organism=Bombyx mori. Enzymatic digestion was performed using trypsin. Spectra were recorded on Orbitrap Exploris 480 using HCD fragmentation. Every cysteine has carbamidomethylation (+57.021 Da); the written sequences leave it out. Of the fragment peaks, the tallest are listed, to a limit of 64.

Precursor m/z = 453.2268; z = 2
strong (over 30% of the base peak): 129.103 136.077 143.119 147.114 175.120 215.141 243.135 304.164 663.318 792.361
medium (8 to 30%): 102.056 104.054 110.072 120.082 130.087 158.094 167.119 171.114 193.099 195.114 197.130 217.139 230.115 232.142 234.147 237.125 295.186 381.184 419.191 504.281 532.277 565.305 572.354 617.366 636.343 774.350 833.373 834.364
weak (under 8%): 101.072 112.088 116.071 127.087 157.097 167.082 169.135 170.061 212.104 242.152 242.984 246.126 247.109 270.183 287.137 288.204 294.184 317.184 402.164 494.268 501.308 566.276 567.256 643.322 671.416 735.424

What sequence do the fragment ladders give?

A precursor at m/z 453.2268 with charge 2+ means a neutral mass of 904.439 Da.

With water plus a proton (19.018) as the starting point, the y ladder from the C-terminus reads:
y1 175.120: +156.102 = R
y2 304.164: +129.044 = E
y3 419.191: +115.027 = D
y4 532.277: +113.086 = L/I
y5 663.318: +131.041 = M
y6 792.361: +129.043 = E
From the last y ion to the whole peptide (MH+): 113.09 = L/I

The peptide in the match is LEMLDER, at 904.432 Da by calculation. Note that the steps do not separate L from I.

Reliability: 99%
Peak annotations:
y1: 175.120
y2: 304.164
y3: 419.191
y4: 532.277
y5: 663.318
y6: 792.361
b2: 243.135
y1-NH3: 158.094
y2-NH3: 287.137
y3-NH3: 402.164
y6-H2O: 774.350
a2: 215.141
Imm-E: 102.056
Imm-M: 104.054
Imm-R-NH3: 112.088